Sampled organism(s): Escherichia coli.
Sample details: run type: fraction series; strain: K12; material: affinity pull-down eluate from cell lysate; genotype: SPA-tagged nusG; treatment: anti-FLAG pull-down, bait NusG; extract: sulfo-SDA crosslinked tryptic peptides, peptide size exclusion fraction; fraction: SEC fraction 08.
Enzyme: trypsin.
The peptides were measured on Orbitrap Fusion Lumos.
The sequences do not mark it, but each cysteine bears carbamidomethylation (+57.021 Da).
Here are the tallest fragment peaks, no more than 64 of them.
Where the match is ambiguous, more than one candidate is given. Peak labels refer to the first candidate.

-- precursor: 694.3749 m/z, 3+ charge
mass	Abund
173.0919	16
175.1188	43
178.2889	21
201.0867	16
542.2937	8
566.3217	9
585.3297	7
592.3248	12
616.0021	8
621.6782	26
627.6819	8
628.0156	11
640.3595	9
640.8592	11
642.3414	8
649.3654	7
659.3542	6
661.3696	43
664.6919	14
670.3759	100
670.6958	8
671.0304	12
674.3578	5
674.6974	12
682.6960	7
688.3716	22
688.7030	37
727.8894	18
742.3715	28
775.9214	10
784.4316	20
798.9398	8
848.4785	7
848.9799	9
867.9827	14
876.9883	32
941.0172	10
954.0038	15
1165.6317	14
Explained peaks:
y1 +R	175.1188
y11(2+)	670.3759
y12(2+) +D	727.8894
y13(2+) +L	784.4316
y14(2+) +K	848.4785
y15(2+) +G	876.9883
y16(2+) +Q	941.0172
y16(3+)	627.6819
y17(3+) +E	670.6958
b2 +AE	201.0867
b7	742.3715
b17(2+)	954.0038
y11-H2O(2+)	661.3696
y13-NH3(2+)	775.9214
y15-H2O(2+)	867.9827
a2	173.0919
p-H2O(3+)	688.3716
p-NH3(3+)	688.7030
y16(3+) M+1	628.0156
y17(3+) M+1	671.0304
y14(2+) M+1	848.9799
First choice: AEQGKLDPVIGRDEEIRR (confidence 0.90)
Modified residues: none | Formula: C87H149N29O30 | Precursor mass error: +0.2 ppm | Explained intensity: 71% | Bond coverage: 8 of 17 | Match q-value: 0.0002